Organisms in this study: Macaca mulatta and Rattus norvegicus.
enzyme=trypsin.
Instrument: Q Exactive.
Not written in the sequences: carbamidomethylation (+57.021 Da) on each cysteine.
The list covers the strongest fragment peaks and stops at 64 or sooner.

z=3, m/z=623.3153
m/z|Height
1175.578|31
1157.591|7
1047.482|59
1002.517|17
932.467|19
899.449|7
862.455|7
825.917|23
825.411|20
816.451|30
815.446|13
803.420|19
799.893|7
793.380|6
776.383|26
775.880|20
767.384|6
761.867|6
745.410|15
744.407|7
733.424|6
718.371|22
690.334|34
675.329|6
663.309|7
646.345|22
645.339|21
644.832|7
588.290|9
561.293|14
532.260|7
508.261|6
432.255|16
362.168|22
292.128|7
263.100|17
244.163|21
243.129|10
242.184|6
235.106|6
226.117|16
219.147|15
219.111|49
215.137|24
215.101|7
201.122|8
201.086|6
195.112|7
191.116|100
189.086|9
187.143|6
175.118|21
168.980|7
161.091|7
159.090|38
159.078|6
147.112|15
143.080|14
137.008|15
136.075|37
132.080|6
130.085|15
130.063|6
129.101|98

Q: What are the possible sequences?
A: AFVDFLKDEIEEERK (strong)

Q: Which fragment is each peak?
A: 129.101 -> y1-H2O, 130.085 -> y1-NH3, 147.112 -> y1, 191.116 -> a2, 215.101 -> internal VD, 219.111 -> b2, 235.106 -> internal DF-CO, 242.184 -> internal LK, 263.100 -> internal DF, 362.168 -> internal FVD, 432.255 -> y3, 561.293 -> y4, 588.290 -> y9++, 644.832 -> y10++, 690.334 -> y5, 718.371 -> y11++, 775.880 -> y12++, 776.383 -> y12++ isotope, 803.420 -> y6, 825.411 -> y13++, 825.917 -> y13++ isotope, 932.467 -> y7, 1047.482 -> y8, 1175.578 -> y9
Likely interfering peptide: ELWAVLNGWR/2 at m/z 622.33, with 175.118 -> y1, 243.129 -> b2, 532.260 -> y4, 645.339 -> y5, 744.407 -> y6, 815.446 -> y7